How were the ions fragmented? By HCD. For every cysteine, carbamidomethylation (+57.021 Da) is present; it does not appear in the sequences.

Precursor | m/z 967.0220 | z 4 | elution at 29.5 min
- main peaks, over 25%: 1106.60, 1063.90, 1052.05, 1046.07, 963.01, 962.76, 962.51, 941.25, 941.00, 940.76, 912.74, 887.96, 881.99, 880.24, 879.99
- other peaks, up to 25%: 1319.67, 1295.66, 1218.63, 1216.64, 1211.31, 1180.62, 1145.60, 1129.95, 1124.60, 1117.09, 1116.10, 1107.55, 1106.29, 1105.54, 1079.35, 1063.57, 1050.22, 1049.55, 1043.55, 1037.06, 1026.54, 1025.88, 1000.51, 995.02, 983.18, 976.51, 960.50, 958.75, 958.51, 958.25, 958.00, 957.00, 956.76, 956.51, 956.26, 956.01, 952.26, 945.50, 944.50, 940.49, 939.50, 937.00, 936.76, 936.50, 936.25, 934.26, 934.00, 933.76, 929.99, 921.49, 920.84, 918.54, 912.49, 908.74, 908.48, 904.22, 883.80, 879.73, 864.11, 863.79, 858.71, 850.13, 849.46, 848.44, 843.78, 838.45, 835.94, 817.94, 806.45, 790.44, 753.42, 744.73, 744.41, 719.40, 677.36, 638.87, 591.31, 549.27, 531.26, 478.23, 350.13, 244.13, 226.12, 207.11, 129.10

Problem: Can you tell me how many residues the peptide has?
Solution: It contains 33 residues.

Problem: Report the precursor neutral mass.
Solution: The calculation (m/z − 1.00728) × 4 returns 3864.059 Da.

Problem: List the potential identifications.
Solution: SFDKAKLKKTETQEKNTLPTKETIEQEKRSEIS
Conf.: confident

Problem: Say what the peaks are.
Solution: y5 (591.31), y6 (719.40), y7 (848.44), y8 (976.51), y9 (1105.54), y10 (1218.63), y11 (1319.67), y15++ (887.96), y16++ (944.50), y17++ (995.02), y18++ (1052.05), y19++ (1116.10), y19+++ (744.41), y20++ (1180.62), y22+++ (863.79), y24+++ (940.49), y25+++ (983.18), y26+++ (1025.88), y27+++ (1063.57), y29+++ (1129.95), b3 (350.13), b4 (478.23), b5 (549.27), b6 (677.36), b7 (790.44), b8 (918.54), b11++ (638.87), b13++ (753.42), b14++ (817.94), b15++ (881.99), b18++ (1046.07), b21+++ (806.45), b22+++ (849.46), b24+++ (920.84), b27+++ (1049.55), y8-H2O (958.51), y18-NH3++ (1043.55), b5-H2O (531.26), b16-H2O++ (929.99), b18-H2O++ (1037.06), a2 (207.11), prec-H2O++++ (962.51), prec-NH3++++ (962.76), internal DK (244.13), prec-NH3++++ isotope (963.01), y27+++ isotope (1063.90)